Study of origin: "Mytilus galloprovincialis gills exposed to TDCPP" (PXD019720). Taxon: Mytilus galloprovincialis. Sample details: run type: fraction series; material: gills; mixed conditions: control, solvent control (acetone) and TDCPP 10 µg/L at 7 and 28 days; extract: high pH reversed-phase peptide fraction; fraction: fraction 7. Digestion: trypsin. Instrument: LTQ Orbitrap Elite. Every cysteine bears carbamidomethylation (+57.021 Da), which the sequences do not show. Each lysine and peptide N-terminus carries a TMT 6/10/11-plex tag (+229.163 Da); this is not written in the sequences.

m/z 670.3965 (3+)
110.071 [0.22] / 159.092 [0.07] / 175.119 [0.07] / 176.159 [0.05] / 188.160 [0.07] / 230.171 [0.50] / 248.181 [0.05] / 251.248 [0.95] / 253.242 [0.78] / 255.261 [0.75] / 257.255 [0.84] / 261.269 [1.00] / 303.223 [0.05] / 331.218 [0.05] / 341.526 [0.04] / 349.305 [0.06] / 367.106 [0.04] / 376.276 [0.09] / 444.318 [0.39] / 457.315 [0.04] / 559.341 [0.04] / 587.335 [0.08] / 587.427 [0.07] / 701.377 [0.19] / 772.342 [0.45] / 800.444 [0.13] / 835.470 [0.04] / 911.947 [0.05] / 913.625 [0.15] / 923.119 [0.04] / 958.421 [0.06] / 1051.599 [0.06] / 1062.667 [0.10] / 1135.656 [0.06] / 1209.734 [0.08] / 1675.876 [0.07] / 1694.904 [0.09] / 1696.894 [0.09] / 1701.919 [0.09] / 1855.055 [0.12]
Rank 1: TQQNVFNNTKK
Confidence: 90%
Also possible: none
Calculated monoisotopic mass: 2008.1674 Da
Precursor mass error: +0.1 ppm
Share of listed intensity explained: 16%
Bond coverage: 6 of 10
Organism: Mytilus galloprovincialis
Residues the ladder does not order: N7-K10
Fragment assignments: tag ion = 230.171, a1 = 303.223, b1 = 331.218, y1 = 376.276, a3 = 559.341, b3 = 587.335, b4 = 701.377, b5 = 800.444, y5 = 1062.667, y6 = 1209.734